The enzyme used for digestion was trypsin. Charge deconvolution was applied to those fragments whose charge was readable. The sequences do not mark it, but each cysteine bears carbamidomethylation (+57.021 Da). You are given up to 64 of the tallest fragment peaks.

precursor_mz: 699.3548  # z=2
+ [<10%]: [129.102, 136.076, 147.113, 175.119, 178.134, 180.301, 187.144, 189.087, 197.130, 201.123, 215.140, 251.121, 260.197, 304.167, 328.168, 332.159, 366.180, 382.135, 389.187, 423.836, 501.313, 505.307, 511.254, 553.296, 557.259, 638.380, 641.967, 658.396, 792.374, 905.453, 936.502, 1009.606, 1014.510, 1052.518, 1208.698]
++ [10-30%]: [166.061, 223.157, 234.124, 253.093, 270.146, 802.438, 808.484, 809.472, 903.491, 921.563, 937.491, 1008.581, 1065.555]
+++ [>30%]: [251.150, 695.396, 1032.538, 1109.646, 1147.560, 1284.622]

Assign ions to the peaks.
175.12 [y1 +R] | 304.17 [y2 +E] | 658.40 [y5 +LLQ] | 802.44 [y7 +GS] | 903.49 [y8 +T] | 1032.54 [y9 +E] | 1147.56 [y10 +D] | 1284.62 [y11 +H] | 251.15 [b2 +LH] | 366.18 [b3 +D] | 1014.51 [y9-H2O] | 223.16 [a2] | 201.12 [SL internal] | 253.09 [HD internal] | 382.14 [HDE internal]

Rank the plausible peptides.
LHDETGSLLQER - confident, 99%